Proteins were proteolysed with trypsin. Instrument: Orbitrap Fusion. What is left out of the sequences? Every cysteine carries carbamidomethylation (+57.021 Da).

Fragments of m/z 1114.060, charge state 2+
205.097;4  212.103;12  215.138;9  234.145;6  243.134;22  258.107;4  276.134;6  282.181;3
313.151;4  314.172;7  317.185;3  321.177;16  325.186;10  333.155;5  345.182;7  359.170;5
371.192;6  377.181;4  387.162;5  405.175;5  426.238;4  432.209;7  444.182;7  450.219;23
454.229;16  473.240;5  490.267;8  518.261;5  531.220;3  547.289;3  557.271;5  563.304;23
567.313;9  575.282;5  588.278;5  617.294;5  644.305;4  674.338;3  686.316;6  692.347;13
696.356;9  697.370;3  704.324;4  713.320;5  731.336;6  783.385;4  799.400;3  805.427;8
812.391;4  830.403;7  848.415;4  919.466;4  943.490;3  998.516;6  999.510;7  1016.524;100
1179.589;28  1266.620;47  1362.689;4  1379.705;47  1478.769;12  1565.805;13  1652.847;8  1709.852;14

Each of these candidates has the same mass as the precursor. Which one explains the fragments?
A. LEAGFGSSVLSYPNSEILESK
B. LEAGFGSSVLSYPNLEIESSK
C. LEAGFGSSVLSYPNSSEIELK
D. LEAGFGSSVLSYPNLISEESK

B, namely LEAGFGSSVLSYPNLEIESSK. Per candidate, the matched b and y ions number 17 for A, 21 for B, 16 for C and 18 for D.

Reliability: confident, 99%
Peak annotations:
m/z 1016.524: y9
m/z 1379.705: y12
m/z 1266.620: y11
m/z 1179.589: y10
m/z 450.219: y4
m/z 563.304: y5
m/z 243.134: b2
m/z 321.177: y3
m/z 454.229: internal PNLE
m/z 1709.852: y16
m/z 692.347: y6
m/z 1565.805: y14
m/z 212.103: internal PN
m/z 1478.769: y13
m/z 325.186: internal PNL
m/z 567.313: internal PNLEI
m/z 696.356: internal PNLEIE
m/z 215.138: a2
m/z 1652.847: y15
m/z 490.267: a5
m/z 805.427: y7
m/z 830.403: b9-H2O
m/z 432.209: y4-H2O
m/z 314.172: b3
m/z 234.145: y2
m/z 998.516: y9-H2O
m/z 371.192: b4
m/z 276.134: internal AGF
m/z 731.336: b8-H2O
m/z 518.261: b5
m/z 405.175: internal EAGF
m/z 557.271: b6-H2O
m/z 575.282: b6
m/z 333.155: internal AGFG
m/z 205.097: internal GF
m/z 919.466: y8
m/z 644.305: b7-H2O
m/z 848.415: b9
m/z 258.107: internal EAG
m/z 1362.689: y12-NH3
m/z 547.289: a6
m/z 943.490: b10-H2O
m/z 674.338: y6-H2O